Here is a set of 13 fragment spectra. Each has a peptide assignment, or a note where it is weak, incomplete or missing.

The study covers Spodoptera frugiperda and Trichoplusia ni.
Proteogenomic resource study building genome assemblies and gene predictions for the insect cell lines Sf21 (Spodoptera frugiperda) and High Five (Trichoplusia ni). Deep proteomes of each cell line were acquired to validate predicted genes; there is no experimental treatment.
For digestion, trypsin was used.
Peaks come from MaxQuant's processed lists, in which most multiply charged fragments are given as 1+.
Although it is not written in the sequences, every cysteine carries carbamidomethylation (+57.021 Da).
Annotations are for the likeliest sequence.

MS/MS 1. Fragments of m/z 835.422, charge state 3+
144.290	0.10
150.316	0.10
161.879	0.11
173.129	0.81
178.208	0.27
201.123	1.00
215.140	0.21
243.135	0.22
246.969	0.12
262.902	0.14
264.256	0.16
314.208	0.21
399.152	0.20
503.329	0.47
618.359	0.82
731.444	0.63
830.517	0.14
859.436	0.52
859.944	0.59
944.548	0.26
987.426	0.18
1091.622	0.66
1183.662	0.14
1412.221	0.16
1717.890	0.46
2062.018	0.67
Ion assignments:
m/z 503.329: y4
m/z 618.359: y5
m/z 731.444: y6
m/z 830.517: y7
m/z 944.548: y8
m/z 1091.622: y9
m/z 1717.890: y15
m/z 859.436: y15 2+
m/z 2062.018: y19
m/z 201.123: b2
m/z 314.208: b3
m/z 173.129: a2
m/z 215.140: LE-CO internal
m/z 243.135: LE internal
m/z 399.152: PDAD internal
m/z 859.944: y15 2+ isotope
Shortlist: {"SLLEGGETPDADEVFNVIN(+0.98)SLRK": "90%"}
Modified residues: deamidation on N19; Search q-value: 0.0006

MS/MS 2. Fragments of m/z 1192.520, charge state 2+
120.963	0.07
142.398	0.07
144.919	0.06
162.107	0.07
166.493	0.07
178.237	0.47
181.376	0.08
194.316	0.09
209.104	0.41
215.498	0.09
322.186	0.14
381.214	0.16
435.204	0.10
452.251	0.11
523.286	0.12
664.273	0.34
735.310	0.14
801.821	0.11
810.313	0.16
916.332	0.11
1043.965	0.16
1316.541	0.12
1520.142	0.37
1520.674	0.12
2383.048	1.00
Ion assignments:
m/z 381.214: y3
m/z 452.251: y4
m/z 523.286: y5
m/z 1520.674: y13
m/z 1043.965: y19 2+
m/z 435.204: b4
m/z 664.273: b7
m/z 735.310: b8
m/z 810.313: b15 2+
Shortlist: {"APEHGGN(+0.98)AEYSNFEDLEAAYAK": "85%", "anything else": "15%"}
Modified residues: deamidation on N7; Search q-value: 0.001

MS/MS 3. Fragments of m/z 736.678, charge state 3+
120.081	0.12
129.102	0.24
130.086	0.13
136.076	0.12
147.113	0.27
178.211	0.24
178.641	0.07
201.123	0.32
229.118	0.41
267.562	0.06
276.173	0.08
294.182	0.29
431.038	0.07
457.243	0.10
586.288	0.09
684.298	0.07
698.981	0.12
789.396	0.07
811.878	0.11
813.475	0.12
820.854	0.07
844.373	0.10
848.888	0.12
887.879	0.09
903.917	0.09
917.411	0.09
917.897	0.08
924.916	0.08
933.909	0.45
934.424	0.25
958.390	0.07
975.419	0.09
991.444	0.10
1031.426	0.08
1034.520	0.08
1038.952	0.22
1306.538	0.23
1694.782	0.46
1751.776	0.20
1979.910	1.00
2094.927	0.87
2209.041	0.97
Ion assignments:
m/z 147.113: y1
m/z 294.182: y2
m/z 457.243: y3
m/z 586.288: y4
m/z 1306.538: y10
m/z 1694.782: y13
m/z 933.909: y15 2+
m/z 1979.910: y16
m/z 2094.927: y17
m/z 698.981: y17 3+
m/z 229.118: b2
m/z 811.878: b14 2+
m/z 1751.776: b15
m/z 129.102: y1-H2O
m/z 130.086: y1-NH3
m/z 276.173: y2-H2O
m/z 684.298: y5-NH3
m/z 924.916: y15-H2O 2+
m/z 1038.952: y17-H2O 2+
m/z 201.123: a2
m/z 120.081: imm(F)
m/z 136.076: imm(Y)
Shortlist: {"IDLGDFKLPENLNDEYFK with a calcium ion in place of two protons (+37.947 Da); the site is not settled": "90%"}

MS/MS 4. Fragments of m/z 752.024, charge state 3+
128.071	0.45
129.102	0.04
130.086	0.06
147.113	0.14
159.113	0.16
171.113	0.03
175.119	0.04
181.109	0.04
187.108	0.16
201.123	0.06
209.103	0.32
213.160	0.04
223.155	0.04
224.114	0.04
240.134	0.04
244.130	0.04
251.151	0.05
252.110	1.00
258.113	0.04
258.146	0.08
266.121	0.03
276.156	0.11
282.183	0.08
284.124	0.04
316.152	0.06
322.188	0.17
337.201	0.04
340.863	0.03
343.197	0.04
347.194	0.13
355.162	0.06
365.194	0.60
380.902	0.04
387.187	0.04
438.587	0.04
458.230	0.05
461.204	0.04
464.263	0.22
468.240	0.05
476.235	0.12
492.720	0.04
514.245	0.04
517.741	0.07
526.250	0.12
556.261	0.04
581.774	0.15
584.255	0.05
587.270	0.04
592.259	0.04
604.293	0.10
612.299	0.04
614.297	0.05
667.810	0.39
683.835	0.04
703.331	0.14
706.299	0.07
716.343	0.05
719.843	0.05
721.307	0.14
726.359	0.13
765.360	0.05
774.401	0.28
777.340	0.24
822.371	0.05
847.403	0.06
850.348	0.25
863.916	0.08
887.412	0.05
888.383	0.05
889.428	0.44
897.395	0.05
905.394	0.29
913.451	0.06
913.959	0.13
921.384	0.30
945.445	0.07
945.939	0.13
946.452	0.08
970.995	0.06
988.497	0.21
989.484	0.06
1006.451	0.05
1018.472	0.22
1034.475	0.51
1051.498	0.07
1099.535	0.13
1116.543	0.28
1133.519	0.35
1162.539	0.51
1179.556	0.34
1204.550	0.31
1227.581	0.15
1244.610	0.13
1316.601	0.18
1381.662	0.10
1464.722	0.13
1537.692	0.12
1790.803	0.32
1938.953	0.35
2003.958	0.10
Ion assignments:
m/z 147.113: y1
m/z 276.156: y2
m/z 347.194: y3
m/z 476.235: y4
m/z 604.293: y5
m/z 774.401: y7
m/z 889.428: y8
m/z 988.497: y9
m/z 1244.610: y11
m/z 1381.662: y12
m/z 822.371: y14 2+
m/z 1790.803: y15
m/z 945.445: y16 2+
m/z 252.110: b2
m/z 365.194: b3
m/z 464.263: b4
m/z 726.359: b6
m/z 1537.692: b13
m/z 129.102: y1-H2O
m/z 130.086: y1-NH3
m/z 258.146: y2-H2O
m/z 458.230: y4-H2O
m/z 587.270: y5-NH3
m/z 1099.535: y10-NH3
m/z 1227.581: y11-NH3
m/z 614.297: y11-NH3 2+
m/z 1938.953: y17-CH4SO
m/z 946.452: b8-CH4SO
m/z 224.114: a2
m/z 337.201: a3
Shortlist: {"(+43.01)-AHLVFDM(+15.99)HQQVDGLQEAEK": "85%", "anything else": "15%"}
Modified residues: carbamylation on the N-terminus and oxidation on M7; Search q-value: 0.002

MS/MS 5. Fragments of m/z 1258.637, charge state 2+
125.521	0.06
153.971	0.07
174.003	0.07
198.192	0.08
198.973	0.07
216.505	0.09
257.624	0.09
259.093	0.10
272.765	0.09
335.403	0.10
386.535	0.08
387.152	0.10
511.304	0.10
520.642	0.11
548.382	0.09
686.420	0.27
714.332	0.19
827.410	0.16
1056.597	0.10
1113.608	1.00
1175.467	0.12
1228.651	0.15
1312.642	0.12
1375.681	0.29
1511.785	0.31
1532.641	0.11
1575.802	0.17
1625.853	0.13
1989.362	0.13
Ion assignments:
m/z 686.420: y6
m/z 1056.597: y9
m/z 1113.608: y10
m/z 1228.651: y11
m/z 1375.681: y12
m/z 1575.802: y14
m/z 714.332: b6
m/z 827.410: b7
m/z 1511.785: y14-CH4SO
m/z 259.093: EE internal
m/z 387.152: EEQ internal
Shortlist: {"VVEEEQLITVM(+15.99)DGPWSPTSLIR at M+1": "90%"}
Modified residues: oxidation on M11; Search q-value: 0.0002

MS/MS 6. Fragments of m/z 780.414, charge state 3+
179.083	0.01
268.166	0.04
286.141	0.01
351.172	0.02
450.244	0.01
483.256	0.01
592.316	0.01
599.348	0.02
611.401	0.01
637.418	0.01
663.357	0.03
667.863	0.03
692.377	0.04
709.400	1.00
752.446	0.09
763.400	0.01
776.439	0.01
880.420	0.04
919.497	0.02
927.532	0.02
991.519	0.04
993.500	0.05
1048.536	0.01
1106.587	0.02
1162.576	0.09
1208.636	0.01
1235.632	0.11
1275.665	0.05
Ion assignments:
m/z 351.172: y3
m/z 450.244: y4
m/z 663.357: y6
m/z 776.439: y7
m/z 991.519: y9
m/z 286.141: b3
m/z 880.420: b8
m/z 993.500: b9
m/z 1106.587: b10
m/z 1235.632: b11
m/z 927.532: y9-CH4SO
m/z 483.256: b5-NH3
Shortlist: {"N(+0.98)GLLTDHQLLEINTINVVGM(+15.99)K": "95%"}
Modified residues: deamidation on N1 and oxidation on M20; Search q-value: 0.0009

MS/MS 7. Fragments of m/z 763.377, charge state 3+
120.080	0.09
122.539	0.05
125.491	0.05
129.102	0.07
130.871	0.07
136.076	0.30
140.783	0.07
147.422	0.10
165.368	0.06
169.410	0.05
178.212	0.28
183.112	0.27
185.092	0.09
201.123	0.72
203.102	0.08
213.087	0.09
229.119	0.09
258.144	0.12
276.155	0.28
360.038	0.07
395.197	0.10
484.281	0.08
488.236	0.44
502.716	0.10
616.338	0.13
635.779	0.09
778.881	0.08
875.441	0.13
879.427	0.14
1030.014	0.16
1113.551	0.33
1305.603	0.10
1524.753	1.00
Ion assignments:
m/z 276.155: y2
m/z 488.236: y4
m/z 616.338: y5
m/z 875.441: y7
m/z 1305.603: y11
m/z 879.427: y15 2+
m/z 1030.014: y18 2+
m/z 229.119: b2
m/z 129.102: y1-H2O
m/z 258.144: y2-H2O
m/z 201.123: a2
Shortlist: {"EVTTVTTHIDSDIMQKPDEK at M+1": "90%"}
Modified residues: none; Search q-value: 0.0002

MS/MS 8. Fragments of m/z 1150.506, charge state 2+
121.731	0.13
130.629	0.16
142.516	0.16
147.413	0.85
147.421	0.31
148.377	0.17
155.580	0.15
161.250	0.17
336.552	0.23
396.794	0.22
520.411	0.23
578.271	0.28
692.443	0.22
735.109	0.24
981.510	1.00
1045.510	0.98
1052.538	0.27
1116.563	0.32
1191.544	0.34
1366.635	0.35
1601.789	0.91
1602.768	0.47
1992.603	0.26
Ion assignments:
m/z 578.271: y4
m/z 1045.510: y9
m/z 1116.563: y10
m/z 1366.635: y12
m/z 981.510: y9-CH4SO
Shortlist: {"DVMDMN(+0.98)NLSYAPAALDM(+15.99)QQR": "35%", "DVMDMNN(+0.98)LSYAPAALDM(+15.99)QQR": "20%", "anything else": "45%"}

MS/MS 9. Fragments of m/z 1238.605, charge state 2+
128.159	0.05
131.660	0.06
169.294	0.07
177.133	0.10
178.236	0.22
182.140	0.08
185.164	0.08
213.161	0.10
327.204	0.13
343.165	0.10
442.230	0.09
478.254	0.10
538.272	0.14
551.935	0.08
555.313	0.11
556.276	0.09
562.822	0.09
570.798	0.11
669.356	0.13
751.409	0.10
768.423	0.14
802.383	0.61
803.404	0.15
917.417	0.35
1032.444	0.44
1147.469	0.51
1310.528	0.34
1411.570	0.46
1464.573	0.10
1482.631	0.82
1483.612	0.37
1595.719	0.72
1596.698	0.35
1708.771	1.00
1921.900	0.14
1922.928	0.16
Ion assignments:
m/z 802.383: y8
m/z 917.417: y9
m/z 1032.444: y10
m/z 1147.469: y11
m/z 1310.528: y12
m/z 1411.570: y13
m/z 1482.631: y14
m/z 1595.719: y15
m/z 1708.771: y16
m/z 1921.900: y18
m/z 213.161: b2
m/z 555.313: b5
m/z 669.356: b6
m/z 768.423: b7
m/z 751.409: b7-NH3
m/z 185.164: a2
m/z 327.204: NVI internal
m/z 442.230: VENV internal
Shortlist: {"IVENVNVIIATYN(+0.98)DDGGPMGEVR": "99%"}
Modified residues: deamidation on N13; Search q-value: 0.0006

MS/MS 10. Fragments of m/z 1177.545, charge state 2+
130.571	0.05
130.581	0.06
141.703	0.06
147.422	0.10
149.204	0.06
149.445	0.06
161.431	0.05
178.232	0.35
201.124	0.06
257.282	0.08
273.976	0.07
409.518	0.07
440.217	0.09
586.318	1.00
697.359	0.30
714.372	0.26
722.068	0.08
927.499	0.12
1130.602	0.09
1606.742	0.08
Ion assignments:
m/z 586.318: y5
m/z 714.372: y6
m/z 927.499: y8
m/z 1606.742: y15
m/z 201.124: b2
m/z 697.359: y6-NH3
Shortlist: {"SLSESQN(+0.98)GSSDSFVNVQPENVK at M+1": "55%", "anything else": "45%"}

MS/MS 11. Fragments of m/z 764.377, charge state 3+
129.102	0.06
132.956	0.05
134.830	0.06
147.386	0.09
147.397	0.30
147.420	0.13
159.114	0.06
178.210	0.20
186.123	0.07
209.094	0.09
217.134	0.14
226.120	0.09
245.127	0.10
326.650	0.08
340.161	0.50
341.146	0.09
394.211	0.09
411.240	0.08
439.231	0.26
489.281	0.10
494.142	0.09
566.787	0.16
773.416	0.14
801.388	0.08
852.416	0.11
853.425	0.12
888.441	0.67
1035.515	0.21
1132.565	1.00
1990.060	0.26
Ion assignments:
m/z 773.416: y7
m/z 888.441: y8
m/z 1035.515: y9
m/z 1132.565: y10
m/z 566.787: y10 2+
m/z 129.102: y1-H2O
m/z 159.114: a2
m/z 186.123: KG internal
m/z 217.134: PF-CO internal
m/z 245.127: PF internal
Shortlist: {"VSSNKGEIGDATPFN(+0.98)DAVNVQK": "55%", "anything else": "45%"}

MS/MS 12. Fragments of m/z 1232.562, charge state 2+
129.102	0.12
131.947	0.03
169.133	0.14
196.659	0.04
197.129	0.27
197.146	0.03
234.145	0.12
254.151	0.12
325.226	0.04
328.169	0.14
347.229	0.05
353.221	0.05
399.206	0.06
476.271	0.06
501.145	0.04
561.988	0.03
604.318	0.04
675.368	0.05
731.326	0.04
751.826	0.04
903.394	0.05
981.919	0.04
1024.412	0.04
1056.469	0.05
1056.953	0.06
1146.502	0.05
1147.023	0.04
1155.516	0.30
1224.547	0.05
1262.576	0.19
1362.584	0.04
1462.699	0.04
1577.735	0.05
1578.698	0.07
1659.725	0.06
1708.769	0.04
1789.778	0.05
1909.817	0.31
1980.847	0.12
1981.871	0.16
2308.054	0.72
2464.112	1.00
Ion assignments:
m/z 234.145: y2
m/z 347.229: y3
m/z 476.271: y4
m/z 675.368: y6
m/z 1262.576: y11
m/z 1462.699: y13
m/z 1577.735: y14
m/z 1708.769: y15
m/z 1909.817: y17
m/z 1980.847: y18
m/z 1056.469: y19 2+
m/z 2308.054: y21
m/z 254.151: b3
m/z 353.221: b4
m/z 1789.778: b17
m/z 903.394: y16-NH3 2+
m/z 981.919: y18-H2O 2+
m/z 129.102: a2
m/z 325.226: a4
m/z 169.133: VP-CO internal
m/z 197.129: VP internal
m/z 328.169: PVM internal
m/z 399.206: PVMA internal
Shortlist: {"GVPVMASNMDTVGTFEMAQELSK, carrying a sodium ion in place of a proton (+21.982 Da) at an undetermined site": "90%"}

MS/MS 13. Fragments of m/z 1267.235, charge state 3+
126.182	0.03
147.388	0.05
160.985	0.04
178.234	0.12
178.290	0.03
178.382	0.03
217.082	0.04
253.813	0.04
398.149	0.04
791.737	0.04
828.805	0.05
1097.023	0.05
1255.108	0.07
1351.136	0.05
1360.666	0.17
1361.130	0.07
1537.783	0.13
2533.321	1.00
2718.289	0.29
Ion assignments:
m/z 1097.023: y19 2+
m/z 2718.289: y24
m/z 217.082: b2
m/z 1351.136: y24-NH3 2+
Shortlist: {"DTDTDSTDTEPLLSDNTPTQGGTFDEQRENPFVR at M+1": "60%", "anything else": "40%"}